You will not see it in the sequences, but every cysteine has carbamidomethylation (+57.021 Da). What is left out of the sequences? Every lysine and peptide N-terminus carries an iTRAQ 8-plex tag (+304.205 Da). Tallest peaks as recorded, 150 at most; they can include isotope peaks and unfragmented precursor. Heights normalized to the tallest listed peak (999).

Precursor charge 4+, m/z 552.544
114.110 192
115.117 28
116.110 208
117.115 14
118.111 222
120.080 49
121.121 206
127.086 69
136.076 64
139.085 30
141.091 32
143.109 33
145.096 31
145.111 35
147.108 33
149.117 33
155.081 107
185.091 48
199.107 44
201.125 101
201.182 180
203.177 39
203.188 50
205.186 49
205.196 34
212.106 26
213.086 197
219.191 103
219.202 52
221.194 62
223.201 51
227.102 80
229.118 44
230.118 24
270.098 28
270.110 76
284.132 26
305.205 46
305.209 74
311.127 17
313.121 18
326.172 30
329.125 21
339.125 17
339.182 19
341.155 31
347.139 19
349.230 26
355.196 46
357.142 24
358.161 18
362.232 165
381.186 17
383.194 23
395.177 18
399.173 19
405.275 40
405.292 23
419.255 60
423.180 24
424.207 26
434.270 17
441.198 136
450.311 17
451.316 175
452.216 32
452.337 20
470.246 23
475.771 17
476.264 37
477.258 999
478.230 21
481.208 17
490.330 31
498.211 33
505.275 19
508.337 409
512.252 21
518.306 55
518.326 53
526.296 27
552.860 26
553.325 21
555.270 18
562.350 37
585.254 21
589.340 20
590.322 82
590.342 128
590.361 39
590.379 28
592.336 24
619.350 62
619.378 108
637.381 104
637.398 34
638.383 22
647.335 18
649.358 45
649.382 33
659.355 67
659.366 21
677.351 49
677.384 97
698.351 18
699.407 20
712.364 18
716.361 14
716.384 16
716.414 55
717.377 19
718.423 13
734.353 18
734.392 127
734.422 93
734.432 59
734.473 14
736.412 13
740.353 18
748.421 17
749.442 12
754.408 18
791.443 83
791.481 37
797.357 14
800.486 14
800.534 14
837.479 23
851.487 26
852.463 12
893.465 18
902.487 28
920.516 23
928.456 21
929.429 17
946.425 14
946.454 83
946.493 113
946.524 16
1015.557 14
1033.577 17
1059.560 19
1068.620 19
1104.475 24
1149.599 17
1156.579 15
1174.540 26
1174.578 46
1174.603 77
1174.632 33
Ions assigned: 451.32 y1 +K | 508.34 y2 +G | 637.38 y3 +E | 734.43 y4 +P | 791.44 y5 +G | 1033.58 y7 +IE | 362.23 b1 +G | 477.26 b2 +D | 590.34 b3 +I | 677.38 b4 +S | 734.39 b5 +G | 1059.56 b8 +PDI | 1174.58 b9 +D | 490.33 y2-H2O | 619.38 y3-H2O | 716.41 y4-H2O | 902.49 y6-H2O | 1015.56 y7-H2O | 659.37 b4-H2O | 716.38 b5-H2O | 928.46 b7-H2O | 1156.58 b9-H2O | 562.35 a3 | 649.38 a4 | 127.09 int GP-CO | 155.08 int GP | 185.09 int PD-CO | 199.11 int PE-CO | 213.09 int PD | 227.10 int PE | 229.12 int DI | 326.17 int PDI | 355.20 int ISGP | 357.14 int SGPD | 358.16 int DIE | 441.20 int PDID | 305.21 tag ion | 114.11 reporter ion | 115.12 reporter ion | 116.11 reporter ion | 117.12 reporter ion | 118.11 reporter ion | 121.12 reporter ion | 638.38 y3 13C
Rank 1: GDISGPDIDIEGPEGK [99%]
Intensity explained: 56% | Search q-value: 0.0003 | Protein: AHNAK nucleoprotein (AHNAK, A0ABI8ARF9) | Residues: 2209-2224 | Precursor neutral mass: 2206.147 Da | Residues whose order the peaks leave open: P6-I8, I10-E11

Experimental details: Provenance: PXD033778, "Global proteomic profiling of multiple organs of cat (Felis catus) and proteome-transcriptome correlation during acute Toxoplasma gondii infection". Sample: Felis catus. Protease: trypsin. The instrument used was TripleTOF 5600.